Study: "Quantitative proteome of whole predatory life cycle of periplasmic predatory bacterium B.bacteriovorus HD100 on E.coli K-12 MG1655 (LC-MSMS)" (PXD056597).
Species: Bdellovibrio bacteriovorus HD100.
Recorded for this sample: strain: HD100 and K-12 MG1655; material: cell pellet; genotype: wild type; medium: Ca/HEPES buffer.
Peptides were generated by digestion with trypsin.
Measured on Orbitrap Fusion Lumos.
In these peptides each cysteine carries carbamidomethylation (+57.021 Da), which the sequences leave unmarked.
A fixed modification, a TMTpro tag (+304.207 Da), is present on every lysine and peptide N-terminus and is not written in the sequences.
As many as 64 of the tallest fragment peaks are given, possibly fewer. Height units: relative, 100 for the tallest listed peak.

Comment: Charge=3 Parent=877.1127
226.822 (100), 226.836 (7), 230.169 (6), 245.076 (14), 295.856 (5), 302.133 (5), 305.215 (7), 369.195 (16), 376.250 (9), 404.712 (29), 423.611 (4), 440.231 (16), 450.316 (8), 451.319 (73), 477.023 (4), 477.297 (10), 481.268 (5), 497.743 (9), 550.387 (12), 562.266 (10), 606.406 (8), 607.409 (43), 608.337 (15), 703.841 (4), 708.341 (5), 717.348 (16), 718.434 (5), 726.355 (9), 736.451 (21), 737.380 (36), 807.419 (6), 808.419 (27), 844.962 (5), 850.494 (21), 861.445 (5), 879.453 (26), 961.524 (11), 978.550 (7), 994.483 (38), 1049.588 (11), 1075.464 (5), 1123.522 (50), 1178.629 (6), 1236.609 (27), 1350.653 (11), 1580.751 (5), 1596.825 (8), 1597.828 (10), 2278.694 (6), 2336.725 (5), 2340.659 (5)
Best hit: ATMEAADEINTEAQNEGVK
How sure: 99%
Alternatives: nothing close
Mods: only the fixed ones; Mass error: -1.3 ppm; Share of listed intensity explained: 62%; Protein's organism: Bdellovibrio bacteriovorus; Residues the ladder does not order: none
Ion assignments:
mz,ion
245.076,int DE
302.133,int TEA
305.215,tag ion
376.250,b1
451.319,y1
477.297,b2
481.268,y6-NH3++
550.387,y2
607.409,y3
608.337,b3
718.434,y4-H2O
736.451,y4
737.380,b4
808.419,b5
850.494,y5
861.445,b6-H2O
879.453,b6
961.524,y6-NH3
978.550,y6
994.483,b7
1049.588,y7
1123.522,b8
1178.629,y8
1236.609,b9
1350.653,b10
1580.751,b12